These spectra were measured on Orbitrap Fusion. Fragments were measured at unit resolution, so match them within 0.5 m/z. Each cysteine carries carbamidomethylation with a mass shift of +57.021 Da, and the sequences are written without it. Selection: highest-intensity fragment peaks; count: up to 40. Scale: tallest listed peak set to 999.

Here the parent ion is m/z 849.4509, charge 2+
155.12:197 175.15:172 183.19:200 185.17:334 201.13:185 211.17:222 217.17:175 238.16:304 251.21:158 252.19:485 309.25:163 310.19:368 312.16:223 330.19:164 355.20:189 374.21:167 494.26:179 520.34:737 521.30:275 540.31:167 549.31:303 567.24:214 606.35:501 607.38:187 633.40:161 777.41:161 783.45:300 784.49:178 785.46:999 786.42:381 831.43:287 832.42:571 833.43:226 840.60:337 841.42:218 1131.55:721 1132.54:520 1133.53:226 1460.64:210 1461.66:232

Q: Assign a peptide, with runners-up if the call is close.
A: {"TK[+8.0142]AEEPSDLIGPEAPK[+8.0142]": "99%"}

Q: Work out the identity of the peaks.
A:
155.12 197 y1
175.15 172 unassigned
183.19 200 unassigned
185.17 334 unassigned
201.13 185 unassigned
211.17 222 unassigned
217.17 175 unassigned
238.16 304 b2
251.21 158 unassigned
252.19 485 y2
309.25 163 b3
310.19 368 unassigned
312.16 223 unassigned
330.19 164 unassigned
355.20 189 unassigned
374.21 167 unassigned
494.26 179 unassigned
520.34 737 unassigned
521.30 275 unassigned
540.31 167 unassigned
549.31 303 y5
567.24 214 b5
606.35 501 y6
607.38 187 y6 M+1
633.40 161 unassigned
777.41 161 unassigned
783.45 300 unassigned
784.49 178 unassigned
785.46 999 unassigned
786.42 381 unassigned
831.43 287 unassigned
832.42 571 y8
833.43 226 y8 M+1
840.60 337 parent-H2O++
841.42 218 unassigned
1131.55 721 y11
1132.54 520 y11 M+1
1133.53 226 unassigned
1460.64 210 y14
1461.66 232 y14 M+1

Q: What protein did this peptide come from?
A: NF-kappa-B-activating protein (NKAP, Q8N5F7), residues 282 to 297.